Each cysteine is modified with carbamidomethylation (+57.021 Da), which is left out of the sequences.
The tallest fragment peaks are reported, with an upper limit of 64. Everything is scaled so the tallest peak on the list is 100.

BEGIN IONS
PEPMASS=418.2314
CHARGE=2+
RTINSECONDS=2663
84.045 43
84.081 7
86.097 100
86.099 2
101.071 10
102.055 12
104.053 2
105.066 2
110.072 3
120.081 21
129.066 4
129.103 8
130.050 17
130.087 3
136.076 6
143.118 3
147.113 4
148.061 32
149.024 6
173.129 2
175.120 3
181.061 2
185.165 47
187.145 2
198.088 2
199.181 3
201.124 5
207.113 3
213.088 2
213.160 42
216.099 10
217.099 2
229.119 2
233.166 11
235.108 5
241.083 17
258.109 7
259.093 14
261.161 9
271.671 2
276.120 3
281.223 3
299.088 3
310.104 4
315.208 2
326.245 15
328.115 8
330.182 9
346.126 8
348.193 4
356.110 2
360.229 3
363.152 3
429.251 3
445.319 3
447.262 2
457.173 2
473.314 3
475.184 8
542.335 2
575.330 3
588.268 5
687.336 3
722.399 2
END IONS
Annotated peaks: {"y1": 148.061, "y2": 276.120, "y3": 363.152, "b2": 213.160, "b3": 326.245, "b4": 473.314, "y1-18": 130.050, "y2-18": 258.109, "y2-17": 259.093, "y3-17": 346.126, "b5-18": 542.335, "a2": 185.165, "a4": 445.319, "int. SQ-18": 198.088, "int. FS-28": 207.113, "int. SQ": 216.099, "int. FS-18": 217.099, "int. IF-28": 233.166, "int. FS": 235.108, "int. IF": 261.161, "int. IFS-18": 330.182, "int. IFS": 348.193, "int. VIF": 360.229, "int. VIFS": 447.262, "E-18 immonium": 84.045, "L/I immonium": 86.097, "Q immonium": 101.071, "E immonium": 102.055, "F immonium": 120.081}
Rank 1: IVIFSQE (confident, 98%)
Chemical formula: C39H62N8O12; Calculated mass: 834.4487 Da; Error: -0.6 ppm; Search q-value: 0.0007; Measured neutral mass: 834.448 Da

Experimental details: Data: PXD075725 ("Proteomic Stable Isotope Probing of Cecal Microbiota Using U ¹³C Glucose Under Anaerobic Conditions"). Recorded for this sample: organism: mouse cecal microbiota; treatment: 100% U-13C glucose labelling; medium: deoxygenated M9 medium with 0.3 g/L sodium thioglycolate; setting: anaerobic incubation. Enzyme used for proteolysis: trypsin. Instrument used: Orbitrap Fusion Lumos. Fragmentation used: HCD.